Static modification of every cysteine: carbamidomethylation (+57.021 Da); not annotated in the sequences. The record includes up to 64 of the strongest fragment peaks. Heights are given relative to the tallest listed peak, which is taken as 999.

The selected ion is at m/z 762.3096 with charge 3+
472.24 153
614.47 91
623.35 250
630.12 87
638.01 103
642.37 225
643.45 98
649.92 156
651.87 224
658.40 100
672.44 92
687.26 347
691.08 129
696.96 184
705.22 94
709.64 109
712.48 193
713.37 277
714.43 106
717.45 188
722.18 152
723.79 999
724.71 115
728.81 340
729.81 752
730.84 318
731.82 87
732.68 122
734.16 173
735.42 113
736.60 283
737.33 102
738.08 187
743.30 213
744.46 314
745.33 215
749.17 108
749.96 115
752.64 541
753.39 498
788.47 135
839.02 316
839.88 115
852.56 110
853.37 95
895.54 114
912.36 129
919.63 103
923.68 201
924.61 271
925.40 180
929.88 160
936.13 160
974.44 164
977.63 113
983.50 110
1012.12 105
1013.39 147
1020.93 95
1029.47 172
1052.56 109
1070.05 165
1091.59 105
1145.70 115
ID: NHPGSDTS(ph)PEAEAS(ph)SGGGGVALK (40%); or NHPGSDTS(ph)PEAEASS(ph)GGGGVALK (30%); or NHPGS(ph)DTSPEAEAS(ph)SGGGGVALK (5%); or NHPGS(ph)DTSPEAEASS(ph)GGGGVALK (5%)
Protein's organism: Mus musculus
Marked peaks (top candidate):
mz,ion
651.87,b12 2+
658.40,y8
687.26,b13 2+
729.81,parent-H3PO4 3+
839.02,y17 2+
912.36,y10
983.50,y11
1013.39,b21 2+
1020.93,b22-H3PO4 2+
1070.05,b22 2+

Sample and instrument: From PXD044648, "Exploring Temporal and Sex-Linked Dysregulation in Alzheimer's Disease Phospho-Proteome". Taxonomy: Mus musculus. The sample: material: hippocampus; time: 9 months of age; extract: TiO2-enriched phosphopeptides. Proteolytic enzyme: trypsin. Fragmentation: CID; instrument: LTQ Orbitrap Elite. Fragment tolerance: 0.5 m/z.